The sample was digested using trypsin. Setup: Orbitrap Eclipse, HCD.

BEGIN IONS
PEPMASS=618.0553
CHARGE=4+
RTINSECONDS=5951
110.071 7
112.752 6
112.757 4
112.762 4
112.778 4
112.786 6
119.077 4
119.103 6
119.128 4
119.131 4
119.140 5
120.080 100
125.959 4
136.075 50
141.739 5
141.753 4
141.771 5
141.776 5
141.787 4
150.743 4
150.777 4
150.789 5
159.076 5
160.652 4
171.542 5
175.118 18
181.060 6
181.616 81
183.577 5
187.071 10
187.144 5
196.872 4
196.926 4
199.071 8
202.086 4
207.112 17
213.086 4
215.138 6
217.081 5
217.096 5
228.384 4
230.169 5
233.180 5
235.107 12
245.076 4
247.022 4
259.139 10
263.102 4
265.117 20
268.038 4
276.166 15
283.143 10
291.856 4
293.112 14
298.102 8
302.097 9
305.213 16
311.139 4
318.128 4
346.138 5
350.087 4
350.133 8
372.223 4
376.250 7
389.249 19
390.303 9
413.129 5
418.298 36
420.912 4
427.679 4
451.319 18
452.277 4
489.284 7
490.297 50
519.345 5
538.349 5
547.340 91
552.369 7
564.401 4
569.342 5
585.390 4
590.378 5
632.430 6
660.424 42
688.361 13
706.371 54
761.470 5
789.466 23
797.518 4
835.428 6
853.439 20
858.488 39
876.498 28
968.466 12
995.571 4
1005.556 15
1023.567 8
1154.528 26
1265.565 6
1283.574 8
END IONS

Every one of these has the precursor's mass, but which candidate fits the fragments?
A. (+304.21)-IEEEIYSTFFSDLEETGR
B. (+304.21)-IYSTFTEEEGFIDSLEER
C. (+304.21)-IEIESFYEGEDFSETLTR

Which one? C, (+304.21)-IEIESFYEGEDFSETLTR. Count of matched b and y ions: 3 for A, 2 for B and 15 for C.

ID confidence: firm, 99%
Fragment ions: 120.080 F immonium, 136.075 Y immonium, 159.076 EG-CO internal, 175.118 y1, 187.071 EG internal, 187.144 TL-CO internal, 199.071 ES-H2O internal, 207.112 SF-CO internal, 215.138 TL internal, 217.081 ES internal, 217.096 SF-H2O internal, 235.107 SF internal, 245.076 ED internal, 259.139 y2-NH3, 263.102 DF internal, 265.117 YE-CO internal, 276.166 y2, 283.143 FY-CO internal, 293.112 YE internal, 302.097 GED internal, 305.213 tag ion, 311.139 FY internal, 318.128 SET internal, 350.133 YEG internal, 372.223 y3-NH3, 389.249 y3, 390.303 a1, 418.298 b1, 490.297 y4, 519.345 a2, 547.340 b2, 632.430 a3, 660.424 b3, 688.361 y6-H2O, 706.371 y6, 761.470 a4, 789.466 b4, 835.428 y7-H2O, 853.439 y7, 858.488 b5-H2O, 876.498 b5, 968.466 y8, 995.571 a6, 1005.556 b6-H2O, 1023.567 b6, 1154.528 y10, 1265.565 y11-H2O, 1283.574 y11